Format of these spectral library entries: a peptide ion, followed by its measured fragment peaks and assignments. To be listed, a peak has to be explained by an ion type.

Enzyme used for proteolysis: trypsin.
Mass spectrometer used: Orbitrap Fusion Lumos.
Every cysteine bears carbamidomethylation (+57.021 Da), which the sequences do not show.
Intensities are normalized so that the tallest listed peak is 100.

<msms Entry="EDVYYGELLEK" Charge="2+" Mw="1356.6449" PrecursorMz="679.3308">
<peak_mz>129.102 130.086 136.076 147.112 187.071 215.139 217.082 221.093 227.066 243.134 245.077 258.145 300.156 326.134 344.145 350.135 389.239 413.241 463.220 502.325 513.199 688.389 851.452 1014.521 1113.581</peak_mz>
<y>17 7 100 18 6 8 13 6 28 11 73 17 35 11 21 21 25 7 18 18 9 69 82 56 7</y>
<assignment>"y1-H2O" "y1-NH3" "imm Y" "y1" "internal GE" "internal EL-CO" "a2" "internal YG" "b2-H2O" "internal EL" "b2" "y2-H2O" "internal GEL" "b3-H2O" "b3" "internal YGE" "y3" "internal GELL" "internal YGEL" "y4" "internal YYGE" "y6" "y7" "y8" "y9"</assignment>
</msms>
Confidence: 0.99

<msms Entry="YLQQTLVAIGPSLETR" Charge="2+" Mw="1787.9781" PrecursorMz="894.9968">
<peak_mz>175.119 212.103 215.139 230.114 242.150 249.160 257.125 276.167 277.156 405.213 605.331 616.310 685.356 702.379 729.394 742.375 759.401 855.464 872.484 943.521 1042.590 1155.674 1256.719 1366.782 1367.764 1384.781 1495.820 1513.832</peak_mz>
<y>11 4 3 4 5 22 9 16 9 11 3 3 5 22 3 16 87 3 44 100 86 47 51 3 8 33 3 3</y>
<assignment>"y1" "internal QT-H2O" "internal TL" "internal QT" "internal LQ" "a2" "internal QQ" "y2" "b2" "b3" "y5" "b5-H2O" "y6-NH3" "y6" "b6-H2O" "y7-NH3" "y7" "y8-NH3" "y8" "y9" "y10" "y11" "y12" "b13-H2O" "b13-NH3" "b13" "b14-H2O" "b14"</assignment>
</msms>
Confidence: 0.99

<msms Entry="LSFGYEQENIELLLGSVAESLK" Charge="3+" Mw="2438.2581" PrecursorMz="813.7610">
<peak_mz>201.124 315.166 347.229 476.271 547.307 733.408 790.427 825.374 903.511 954.430 1016.581 1050.472 1068.470 1181.535 1293.578 1310.588</peak_mz>
<y>9 11 13 10 22 14 100 6 46 7 10 8 30 10 8 36</y>
<assignment>"b2" "internal GSVA" "y3" "y4" "y5" "y7" "y8" "b7" "y9" "b8" "y10" "b9-H2O" "b9" "b10" "b11-NH3" "b11"</assignment>
</msms>
Confidence: 0.99

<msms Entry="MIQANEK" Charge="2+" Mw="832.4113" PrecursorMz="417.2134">
<peak_mz>101.070 102.055 104.053 129.103 130.087 147.113 186.088 200.104 217.138 226.083 242.151 244.094 245.132 258.146 276.156 286.146 297.121 313.188 314.146 315.132 373.174 390.200 443.190 444.206 461.237 571.285 572.271 589.296 702.382</peak_mz>
<y>5 2 29 19 8 13 4 6 100 2 6 5 5 12 8 3 12 2 4 3 9 20 6 3 29 17 52 32 20</y>
<assignment>"imm Q" "imm E" "imm M" "y1-H2O" "y1-NH3" "y1" "internal AN" "internal QA" "a2" "internal NE-H2O" "internal IQ" "internal NE" "b2" "y2-H2O" "y2" "y5-H2O++" "internal ANE-H2O" "internal IQA" "internal QAN" "internal ANE" "y3-NH3" "y3" "internal QANE" "y4-NH3" "y4" "y5-H2O" "y5-NH3" "y5" "y6"</assignment>
</msms>
Confidence: 0.99